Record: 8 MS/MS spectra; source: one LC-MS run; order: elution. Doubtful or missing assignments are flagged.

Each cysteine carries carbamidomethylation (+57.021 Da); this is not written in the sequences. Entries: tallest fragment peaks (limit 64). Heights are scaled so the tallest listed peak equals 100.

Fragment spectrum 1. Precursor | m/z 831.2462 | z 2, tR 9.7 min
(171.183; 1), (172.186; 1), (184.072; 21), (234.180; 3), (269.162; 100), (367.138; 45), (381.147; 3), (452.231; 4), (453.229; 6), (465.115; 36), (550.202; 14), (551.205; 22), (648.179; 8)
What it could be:
1) GCS(ph)M(ox)VDDDSES(ph)QR, probability 30%
2) GCS(ph)M(ox)VDDDS(ph)ESQR, probability 20%
3) GCSM(ox)VDDDS(ph)ES(ph)QR, probability 5%
4) something else, probability 45%
Positional isomers that this scan does not fully resolve.
Measured neutral mass: 1660.478 Da
Assignments, taking the likeliest candidate: none

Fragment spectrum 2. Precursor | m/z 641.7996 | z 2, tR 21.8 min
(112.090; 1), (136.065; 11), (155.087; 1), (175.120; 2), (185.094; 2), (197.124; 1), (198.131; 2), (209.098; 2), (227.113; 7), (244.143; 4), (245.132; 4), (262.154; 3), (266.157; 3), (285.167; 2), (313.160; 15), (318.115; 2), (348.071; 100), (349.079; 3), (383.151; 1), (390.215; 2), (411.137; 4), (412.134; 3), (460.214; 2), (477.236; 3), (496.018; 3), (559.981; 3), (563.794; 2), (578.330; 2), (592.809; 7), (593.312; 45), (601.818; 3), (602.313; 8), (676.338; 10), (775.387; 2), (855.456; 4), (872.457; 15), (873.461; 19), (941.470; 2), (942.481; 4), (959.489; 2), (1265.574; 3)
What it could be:
1) SRS(ph)PVAQSQSR, probability 95%
Mods: phosphorylation on S3; Measured neutral mass: 1281.585 Da
Assignments: [(175.120, "y1"), (227.113, "b2-NH3"), (244.143, "b2"), (262.154, "y2"), (313.160, "b3-H3PO4"), (383.151, "a3"), (390.215, "y3"), (411.137, "b3"), (460.214, "y4-NH3"), (477.236, "y4"), (592.809, "precursor-H3PO4^2"), (676.338, "y6"), (872.457, "y8"), (941.470, "y9-H3PO4")]

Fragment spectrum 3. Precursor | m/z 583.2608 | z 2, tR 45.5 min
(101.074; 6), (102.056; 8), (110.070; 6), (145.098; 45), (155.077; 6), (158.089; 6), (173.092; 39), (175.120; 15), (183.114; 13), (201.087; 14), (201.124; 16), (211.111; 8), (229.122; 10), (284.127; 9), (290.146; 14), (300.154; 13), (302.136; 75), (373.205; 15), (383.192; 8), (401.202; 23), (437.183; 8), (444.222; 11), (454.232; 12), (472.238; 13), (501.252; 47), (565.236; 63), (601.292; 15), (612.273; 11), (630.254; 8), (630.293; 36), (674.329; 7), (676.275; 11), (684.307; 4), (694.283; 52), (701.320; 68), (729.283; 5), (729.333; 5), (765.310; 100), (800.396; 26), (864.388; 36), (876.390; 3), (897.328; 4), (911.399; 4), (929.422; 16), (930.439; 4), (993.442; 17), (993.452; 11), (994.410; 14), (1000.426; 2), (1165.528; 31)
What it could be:
1) TAEVAEGAM(ox)DR, probability 99%
Mods: oxidation on M9; Measured neutral mass: 1164.507 Da
Assignments: [(102.056, "immonium E"), (145.098, "a2"), (173.092, "b2"), (175.120, "y1"), (201.087, "int. AE"), (284.127, "b3-H2O"), (290.146, "y2"), (300.154, "int. AEV"), (302.136, "b3"), (383.192, "b4-H2O"), (401.202, "b4"), (437.183, "y3"), (444.222, "y4-CH4SO"), (454.232, "b5-H2O"), (472.238, "b5"), (565.236, "y5"), (601.292, "b6"), (676.275, "y6-H2O"), (694.283, "y6"), (701.320, "y7-CH4SO"), (729.333, "b8"), (765.310, "y7"), (864.388, "y8"), (876.390, "b9"), (993.442, "y9")]

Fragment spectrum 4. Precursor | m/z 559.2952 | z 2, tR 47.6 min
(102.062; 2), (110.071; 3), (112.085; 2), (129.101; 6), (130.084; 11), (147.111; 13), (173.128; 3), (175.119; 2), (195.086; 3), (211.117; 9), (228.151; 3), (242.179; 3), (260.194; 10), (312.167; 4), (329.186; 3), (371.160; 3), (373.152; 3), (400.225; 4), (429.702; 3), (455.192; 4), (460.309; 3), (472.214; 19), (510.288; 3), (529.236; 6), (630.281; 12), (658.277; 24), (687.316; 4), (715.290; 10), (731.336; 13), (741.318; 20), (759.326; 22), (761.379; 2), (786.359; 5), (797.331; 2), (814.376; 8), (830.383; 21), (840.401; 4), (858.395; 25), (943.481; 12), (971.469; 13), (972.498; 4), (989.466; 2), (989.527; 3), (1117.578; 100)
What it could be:
1) AREDGETVIK, probability 99%
Mods: none; Measured neutral mass: 1116.576 Da
Assignments: [(129.101, "y1-H2O"), (130.084, "y1-NH3"), (147.111, "y1"), (211.117, "b2-NH3"), (260.194, "y2"), (371.160, "b7-H2O^2"), (429.702, "b8^2"), (455.192, "b4-NH3"), (460.309, "y4"), (472.214, "b4"), (529.236, "b5"), (630.281, "a6"), (658.277, "b6"), (741.318, "b7-H2O"), (759.326, "b7"), (840.401, "b8-H2O"), (858.395, "b8"), (943.481, "a9"), (971.469, "b9"), (1117.578, "precursor")]

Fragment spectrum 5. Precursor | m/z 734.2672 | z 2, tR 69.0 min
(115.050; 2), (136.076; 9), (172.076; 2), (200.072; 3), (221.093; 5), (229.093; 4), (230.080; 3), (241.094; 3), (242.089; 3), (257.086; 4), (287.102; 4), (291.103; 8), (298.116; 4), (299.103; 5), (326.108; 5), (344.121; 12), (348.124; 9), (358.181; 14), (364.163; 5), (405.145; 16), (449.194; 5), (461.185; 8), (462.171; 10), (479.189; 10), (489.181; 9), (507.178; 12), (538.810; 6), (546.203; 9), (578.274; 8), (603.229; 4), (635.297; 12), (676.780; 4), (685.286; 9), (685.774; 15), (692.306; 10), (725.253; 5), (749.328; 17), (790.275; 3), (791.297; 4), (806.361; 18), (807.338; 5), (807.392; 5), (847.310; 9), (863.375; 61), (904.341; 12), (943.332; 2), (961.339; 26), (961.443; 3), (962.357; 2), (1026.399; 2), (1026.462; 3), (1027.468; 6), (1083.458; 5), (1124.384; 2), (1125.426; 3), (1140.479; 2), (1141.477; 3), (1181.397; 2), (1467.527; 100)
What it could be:
1) DGGGGYGGGGGGYGGS(ph)R, probability 99%
Mods: phosphorylation on S16; Measured neutral mass: 1466.520 Da
Assignments: [(115.050, "int. GG"), (136.076, "immonium Y"), (221.093, "int. GY"), (229.093, "int. GGGG"), (230.080, "b3"), (287.102, "b4"), (326.108, "b5-H2O"), (344.121, "b5"), (358.181, "y4-H3PO4"), (479.189, "a6"), (489.181, "b6-H2O"), (507.178, "b6"), (546.203, "b7-H2O"), (578.274, "y6-H3PO4"), (635.297, "y7-H3PO4"), (685.286, "precursor-H3PO4^2"), (692.306, "y8-H3PO4"), (725.253, "precursor-H2O^2"), (749.328, "y9-H3PO4"), (790.275, "y8"), (806.361, "y10-H3PO4"), (847.310, "y9"), (863.375, "y11-H3PO4"), (904.341, "y10"), (943.332, "y11-H2O"), (961.339, "y11"), (1083.458, "y13-H3PO4"), (1140.479, "y14-H3PO4"), (1467.527, "precursor")]

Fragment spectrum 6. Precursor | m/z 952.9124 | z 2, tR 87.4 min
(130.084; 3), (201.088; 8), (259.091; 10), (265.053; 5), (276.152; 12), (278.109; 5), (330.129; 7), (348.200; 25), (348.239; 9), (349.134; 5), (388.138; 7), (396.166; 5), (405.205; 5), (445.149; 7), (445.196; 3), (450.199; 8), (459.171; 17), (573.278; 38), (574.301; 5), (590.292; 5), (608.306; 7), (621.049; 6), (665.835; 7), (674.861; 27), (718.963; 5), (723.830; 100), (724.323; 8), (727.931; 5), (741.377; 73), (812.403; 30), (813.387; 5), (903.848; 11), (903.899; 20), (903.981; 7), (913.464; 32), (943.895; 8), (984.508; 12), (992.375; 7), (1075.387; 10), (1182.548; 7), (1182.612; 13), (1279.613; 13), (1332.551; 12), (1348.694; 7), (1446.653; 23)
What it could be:
1) AEEEPS(ph)PTATAPAPAEEK, probability 99%
Mods: phosphorylation on S6; Measured neutral mass: 1903.810 Da
Assignments: [(130.084, "y1-NH3"), (201.088, "b2"), (259.091, "int. EE"), (276.152, "y2"), (330.129, "b3"), (388.138, "int. EEE"), (405.205, "y3"), (459.171, "b4"), (573.278, "y5"), (723.830, "y14^2"), (741.377, "y7"), (812.403, "y8"), (913.464, "y9"), (943.895, "precursor-H2O^2"), (984.508, "y10"), (992.375, "b9"), (1075.387, "b10-H2O"), (1182.612, "y12"), (1332.551, "b13"), (1348.694, "y14-H3PO4"), (1446.653, "y14")]

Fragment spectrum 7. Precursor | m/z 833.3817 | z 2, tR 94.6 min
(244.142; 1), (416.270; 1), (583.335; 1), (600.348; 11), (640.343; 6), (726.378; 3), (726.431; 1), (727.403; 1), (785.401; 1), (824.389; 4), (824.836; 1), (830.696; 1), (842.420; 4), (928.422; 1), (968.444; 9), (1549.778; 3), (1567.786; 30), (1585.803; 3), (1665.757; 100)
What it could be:
1) RSPLADSDGS(ph)PSLQR, probability 55%
2) RSPLADS(ph)DGSPSLQR, probability 35%
Positional isomers that this scan does not fully resolve.
Measured neutral mass: 1664.749 Da
Assignments, taking the likeliest candidate: [(244.142, "b2"), (416.270, "y3"), (600.348, "y5"), (640.343, "b6"), (726.378, "y7-H3PO4"), (824.389, "precursor-H2O^2"), (968.444, "b10-H3PO4"), (1665.757, "precursor")]

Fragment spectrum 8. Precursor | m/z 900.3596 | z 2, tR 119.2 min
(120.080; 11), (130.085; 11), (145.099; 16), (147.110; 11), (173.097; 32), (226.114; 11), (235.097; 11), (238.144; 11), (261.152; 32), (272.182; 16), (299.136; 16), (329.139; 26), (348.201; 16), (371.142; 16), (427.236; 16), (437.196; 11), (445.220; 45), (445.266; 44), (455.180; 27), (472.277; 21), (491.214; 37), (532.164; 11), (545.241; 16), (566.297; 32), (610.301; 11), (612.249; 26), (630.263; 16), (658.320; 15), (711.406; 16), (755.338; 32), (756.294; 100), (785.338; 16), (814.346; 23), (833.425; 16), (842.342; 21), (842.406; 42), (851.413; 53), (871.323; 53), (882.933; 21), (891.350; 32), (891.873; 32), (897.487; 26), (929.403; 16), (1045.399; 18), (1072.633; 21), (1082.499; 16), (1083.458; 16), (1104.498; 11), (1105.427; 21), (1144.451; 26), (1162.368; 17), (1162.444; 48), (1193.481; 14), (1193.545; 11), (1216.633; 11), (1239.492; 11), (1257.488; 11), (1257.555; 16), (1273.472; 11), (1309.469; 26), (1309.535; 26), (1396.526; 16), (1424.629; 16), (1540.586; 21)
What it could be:
1) TASSGSFGSFDGSSPS(ph)NK, probability 70%
2) TASSGSFGSFDGSS(ph)PSNK, probability 25%
Positional isomers that this scan does not fully resolve.
Measured neutral mass: 1798.705 Da
Assignments, taking the likeliest candidate: [(120.080, "immonium F"), (130.085, "y1-NH3"), (145.099, "a2"), (147.110, "y1"), (261.152, "y2"), (427.236, "y4-H3PO4"), (491.214, "b6"), (612.249, "y5"), (658.320, "y7-H3PO4"), (756.294, "y7"), (871.323, "y8"), (891.350, "precursor-H2O^2"), (929.403, "b10"), (1083.458, "b12-H2O"), (1105.427, "y10"), (1144.451, "y11-H2O"), (1162.444, "y11"), (1257.488, "b14-H2O"), (1309.535, "y12"), (1396.526, "y13"), (1540.586, "y15")]

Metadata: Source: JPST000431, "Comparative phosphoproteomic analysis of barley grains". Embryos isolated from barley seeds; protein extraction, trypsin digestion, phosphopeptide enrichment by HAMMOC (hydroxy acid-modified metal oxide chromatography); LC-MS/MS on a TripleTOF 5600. Recorded for this sample: organism: Hordeum vulgare; material: seed embryo; extract: phosphopeptide enrichment (HAMMOC). Protein digestion was performed with trypsin. Which instrument? TripleTOF 5600.